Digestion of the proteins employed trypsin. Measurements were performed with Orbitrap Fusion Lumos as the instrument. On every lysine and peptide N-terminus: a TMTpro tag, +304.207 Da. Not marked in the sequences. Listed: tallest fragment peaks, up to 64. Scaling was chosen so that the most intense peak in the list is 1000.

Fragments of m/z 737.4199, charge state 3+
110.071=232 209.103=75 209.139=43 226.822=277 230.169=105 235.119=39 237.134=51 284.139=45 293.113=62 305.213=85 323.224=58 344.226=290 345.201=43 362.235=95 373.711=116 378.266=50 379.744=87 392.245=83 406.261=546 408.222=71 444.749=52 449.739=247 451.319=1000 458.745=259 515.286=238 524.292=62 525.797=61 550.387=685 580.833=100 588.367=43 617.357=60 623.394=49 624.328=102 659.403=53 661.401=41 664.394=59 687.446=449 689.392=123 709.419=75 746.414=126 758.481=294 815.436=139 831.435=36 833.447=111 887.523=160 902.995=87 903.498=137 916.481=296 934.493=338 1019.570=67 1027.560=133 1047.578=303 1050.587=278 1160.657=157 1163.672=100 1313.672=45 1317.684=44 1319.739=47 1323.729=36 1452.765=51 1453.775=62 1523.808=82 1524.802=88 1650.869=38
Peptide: TPWGSTIIYEAHVK (near certain)
Modifications: only the fixed ones | Chemical formula: C91[13C]14H162N20[15N]4O27 | Calculated mass: 2209.2392 Da | Mass error: -0.6 ppm | Bond coverage: 12 of 13
Fragment matches:
* 451.32 = y1
* 550.39 = y2
* 687.45 = y3
* 344.23 = y3^2
* 758.48 = y4
* 379.74 = y4^2
* 887.52 = y5
* 1050.59 = y6
* 525.80 = y6^2
* 1163.67 = y7
* 903.00 = y13^2
* 406.26 = b1
* 689.39 = b3
* 746.41 = b4
* 833.45 = b5
* 934.49 = b6
* 1047.58 = b7
* 1160.66 = b8
* 1323.73 = b9
* 1452.77 = b10
* 1523.81 = b11
* 815.44 = b5-H2O
* 916.48 = b6-H2O
* 378.27 = a1
* 661.40 = a3
* 209.10 = internal AH
* 209.14 = internal HV-CO
* 237.13 = internal HV
* 284.14 = internal PW
* 293.11 = internal YE
* 110.07 = imm. H
* 305.21 = cleaved tag
* 903.50 = y13^2 M+1
* 1453.78 = b10 M+1
* 1524.80 = b11 M+1